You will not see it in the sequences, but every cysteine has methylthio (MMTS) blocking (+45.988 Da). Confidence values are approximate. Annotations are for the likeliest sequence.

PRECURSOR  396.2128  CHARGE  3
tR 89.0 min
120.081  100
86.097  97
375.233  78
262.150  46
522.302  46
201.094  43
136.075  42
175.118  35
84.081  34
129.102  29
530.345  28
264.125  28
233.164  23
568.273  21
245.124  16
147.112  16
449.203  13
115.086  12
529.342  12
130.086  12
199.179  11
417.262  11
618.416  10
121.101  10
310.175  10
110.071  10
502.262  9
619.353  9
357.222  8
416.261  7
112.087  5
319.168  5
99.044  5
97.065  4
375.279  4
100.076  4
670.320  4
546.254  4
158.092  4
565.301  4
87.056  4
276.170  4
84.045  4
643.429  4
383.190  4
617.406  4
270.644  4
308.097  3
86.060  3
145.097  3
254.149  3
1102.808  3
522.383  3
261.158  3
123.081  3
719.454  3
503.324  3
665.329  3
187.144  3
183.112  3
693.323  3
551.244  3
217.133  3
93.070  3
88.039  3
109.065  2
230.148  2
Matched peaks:
175.118	y1
262.150	y2
375.233	y3
522.302	y4
619.353	y5
276.170	b2
568.273	b4
665.329	b5
158.092	y1-NH3
245.124	y2-NH3
357.222	y3-H2O
551.244	b4-NH3
233.164	internal-FI-CO
261.158	internal-FI
84.045	Imm-E-H2O
84.081	Imm-K-NH3
86.097	Imm-L/I
112.087	Imm-R-NH3
120.081	Imm-F
136.075	Imm-Y
Candidate sequences: {"FKEYPFISR": "98%"}
Molecular formula: C58H83N13O14; Precursor error: -1.4 ppm; Explained intensity: 61%; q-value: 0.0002; Source protein: Maintenance of mitochondrial morphology protein 1 (MMM1, P41800); Protein positions: 142-150; Taxon: Saccharomyces cerevisiae; Measured neutral mass: 1185.617 Da; Residues the ladder does not order: F1-K2, E3-Y4

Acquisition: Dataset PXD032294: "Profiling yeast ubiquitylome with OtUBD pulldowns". The sample comes from Saccharomyces cerevisiae. The sample: material: whole cell lysate, affinity pulldown eluate; medium: YPD; time: mid-exponential phase. Cleaved with trypsin. Instrument of acquisition: Q Exactive.